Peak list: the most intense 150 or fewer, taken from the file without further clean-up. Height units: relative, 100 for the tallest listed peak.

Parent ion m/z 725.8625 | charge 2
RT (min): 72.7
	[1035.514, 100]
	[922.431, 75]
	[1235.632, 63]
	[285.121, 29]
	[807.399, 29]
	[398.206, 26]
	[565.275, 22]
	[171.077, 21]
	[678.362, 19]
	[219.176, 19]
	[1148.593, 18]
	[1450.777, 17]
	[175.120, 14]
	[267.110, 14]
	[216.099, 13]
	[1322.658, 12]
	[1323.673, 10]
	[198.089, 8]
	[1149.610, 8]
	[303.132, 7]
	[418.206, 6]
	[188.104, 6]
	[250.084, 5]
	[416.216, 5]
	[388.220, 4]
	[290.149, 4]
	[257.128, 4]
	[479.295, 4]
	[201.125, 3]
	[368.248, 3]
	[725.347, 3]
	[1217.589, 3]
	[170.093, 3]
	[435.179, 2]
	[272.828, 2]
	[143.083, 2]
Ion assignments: 175.120 = y1+; 290.149 = y2+; 418.206 = y3+; 565.275 = y4+; 678.362 = y5+; 807.399 = y6+; 922.431 = y7+; 1035.514 = y8+; 1148.593 = y9+; 1235.632 = y10+; 1322.658 = y11+; 216.099 = b2+; 303.132 = b3+; 416.216 = b4+; 198.089 = b2-H2O+; 285.121 = b3-H2O+; 398.206 = b4-H2O+; 188.104 = a2+; 388.220 = a4+; 201.125 = int SI; 1323.673 = y11+ M+1
First choice: [Carbamidomethyl]-ASSIIDELFQDR, probability 80%
Precursor neutral mass: 1449.710 Da

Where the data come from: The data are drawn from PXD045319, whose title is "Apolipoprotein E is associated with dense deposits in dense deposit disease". Origin (species): Homo sapiens. The sample: material: laser-microdissected glomeruli (FFPE kidney biopsy); clinical group: C3 glomerulonephritis. The peptides come from proteins digested with trypsin.